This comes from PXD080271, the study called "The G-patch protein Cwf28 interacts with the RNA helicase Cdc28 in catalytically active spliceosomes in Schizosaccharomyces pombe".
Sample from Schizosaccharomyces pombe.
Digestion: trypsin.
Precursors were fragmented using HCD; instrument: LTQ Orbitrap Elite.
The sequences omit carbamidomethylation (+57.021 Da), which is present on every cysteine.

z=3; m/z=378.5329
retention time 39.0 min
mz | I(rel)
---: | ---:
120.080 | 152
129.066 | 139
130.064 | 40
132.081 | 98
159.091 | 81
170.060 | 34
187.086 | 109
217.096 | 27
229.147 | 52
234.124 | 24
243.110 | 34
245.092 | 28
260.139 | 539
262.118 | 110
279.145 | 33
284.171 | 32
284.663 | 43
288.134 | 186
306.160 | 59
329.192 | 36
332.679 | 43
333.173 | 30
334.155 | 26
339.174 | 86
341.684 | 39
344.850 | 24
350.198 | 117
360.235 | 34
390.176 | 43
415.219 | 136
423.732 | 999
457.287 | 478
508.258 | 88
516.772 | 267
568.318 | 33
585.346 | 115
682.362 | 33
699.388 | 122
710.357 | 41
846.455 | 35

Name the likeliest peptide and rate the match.
TWFNQPGRK, 0.99

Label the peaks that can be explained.
y3+ (360.235), y4+ (457.287), y4++ (229.147), y5+ (585.346), y6+ (699.388), y6++ (350.198), y7+ (846.455), y7++ (423.732), y8++ (516.772), y8+++ (344.850), b2+ (288.134), y5-NH3+ (568.318), y5-NH3++ (284.663), y6-NH3+ (682.362), y6-NH3++ (341.684), y7-NH3++ (415.219), y8-NH3++ (508.258), a2+ (260.139), internal-FN-CO (234.124), internal-NQ (243.110), internal-FN (262.118), internal-WF-CO (306.160), internal-WF (334.155), internal-FNQ (390.176), F immonium (120.080), W immonium (159.091)